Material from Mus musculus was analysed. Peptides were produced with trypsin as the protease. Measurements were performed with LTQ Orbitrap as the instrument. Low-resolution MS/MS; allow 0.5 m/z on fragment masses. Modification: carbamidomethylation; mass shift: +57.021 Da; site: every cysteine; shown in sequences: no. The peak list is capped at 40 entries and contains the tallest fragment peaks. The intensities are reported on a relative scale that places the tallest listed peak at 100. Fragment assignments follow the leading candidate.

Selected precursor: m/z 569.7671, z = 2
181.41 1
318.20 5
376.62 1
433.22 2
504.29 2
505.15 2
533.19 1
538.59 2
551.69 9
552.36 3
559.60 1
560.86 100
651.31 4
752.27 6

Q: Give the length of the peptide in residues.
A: 10 residues.

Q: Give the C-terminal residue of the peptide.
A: Arginine (R).

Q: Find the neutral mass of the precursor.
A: That works out to 1137.520 Da: (m/z − 1.00728) × 2.

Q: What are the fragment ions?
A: y2 318.20, y3 433.22, y4 504.29, y5 651.31, y6 752.27, precursor-H2O(2+) 560.86

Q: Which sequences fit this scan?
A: EGAETFADHR(+6.02)
Est. probability: 99%